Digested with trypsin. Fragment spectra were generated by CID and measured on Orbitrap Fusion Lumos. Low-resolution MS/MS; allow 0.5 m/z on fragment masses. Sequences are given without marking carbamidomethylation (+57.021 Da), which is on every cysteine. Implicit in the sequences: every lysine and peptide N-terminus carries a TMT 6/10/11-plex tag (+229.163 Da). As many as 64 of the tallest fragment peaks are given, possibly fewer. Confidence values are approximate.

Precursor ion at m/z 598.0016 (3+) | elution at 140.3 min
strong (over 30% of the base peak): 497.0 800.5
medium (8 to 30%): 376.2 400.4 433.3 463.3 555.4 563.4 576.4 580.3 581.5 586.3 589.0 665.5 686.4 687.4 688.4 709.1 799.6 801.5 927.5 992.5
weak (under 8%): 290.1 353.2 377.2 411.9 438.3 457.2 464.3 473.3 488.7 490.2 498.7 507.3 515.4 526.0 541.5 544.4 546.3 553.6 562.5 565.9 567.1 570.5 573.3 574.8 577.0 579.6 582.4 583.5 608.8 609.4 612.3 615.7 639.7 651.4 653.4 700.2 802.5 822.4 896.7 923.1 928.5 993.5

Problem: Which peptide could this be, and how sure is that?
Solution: DEVILQCEISK
Match confidence: almost certain

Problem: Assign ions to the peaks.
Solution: y1 at 376.2, y2 at 463.3, y3 at 576.4, y5^2 at 433.3, y6^2 at 497.0, b3 at 573.3, b4 at 686.4, b5 at 799.6, b5^2 at 400.4, b6 at 927.5, b8^2 at 608.8, b9^2 at 665.5, b10^2 at 709.1, y4-H2O at 687.4, y1 iso1 at 377.2, b6 iso1 at 928.5

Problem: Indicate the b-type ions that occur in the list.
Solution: b3, b4, b5, b6, b8, b9 and b10.